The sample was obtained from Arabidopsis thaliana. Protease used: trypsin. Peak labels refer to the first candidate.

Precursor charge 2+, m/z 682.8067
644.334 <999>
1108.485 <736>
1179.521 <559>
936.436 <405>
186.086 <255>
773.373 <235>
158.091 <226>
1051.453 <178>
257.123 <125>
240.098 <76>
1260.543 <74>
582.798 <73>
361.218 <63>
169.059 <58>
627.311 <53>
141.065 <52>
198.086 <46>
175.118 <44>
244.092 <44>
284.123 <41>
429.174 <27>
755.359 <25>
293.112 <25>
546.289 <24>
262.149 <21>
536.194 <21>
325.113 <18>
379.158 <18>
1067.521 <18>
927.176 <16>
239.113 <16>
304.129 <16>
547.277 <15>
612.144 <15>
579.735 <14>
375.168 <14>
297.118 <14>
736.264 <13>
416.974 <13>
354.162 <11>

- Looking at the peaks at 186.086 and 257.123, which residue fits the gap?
  The peaks are 71.037 apart, matching alanine (A) with residue mass 71.037.

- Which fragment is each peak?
  175.118 (y1 +R); 262.149 (y2 +S); 361.218 (y3 +V); 547.277 (y5 +GE); 644.334 (y6 +P); 773.373 (y7 +E); 936.436 (y8 +Y); 1051.453 (y9 +D); 1108.485 (y10 +G); 1179.521 (y11 +A); 186.086 (b2 +NA); 257.123 (b3 +A); 429.174 (b5 +GD); 627.311 (y6-NH3); 755.359 (y7-H2O); 169.059 (b2-NH3); 239.113 (b3-H2O); 240.098 (b3-NH3); 297.118 (b4-NH3); 158.091 (a2); 244.092 (int(AGD)); 284.123 (int(EPG)); 293.112 (int(YE))

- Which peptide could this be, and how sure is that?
  NAAGDYEPGEVSR
Chance of being right: 99%
Close rivals: none

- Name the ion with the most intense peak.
  The peak at m/z 644.334 is y6: the last 6 residues (PGEVSR), charge 1+.

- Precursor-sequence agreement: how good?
  Calculated m/z: 682.8075; error: -1.2 ppm.

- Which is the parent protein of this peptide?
  RNA-binding protein-like protein (At4g28990, F4JM55), residues 35 to 47; it is shared, with other genes numbering 2.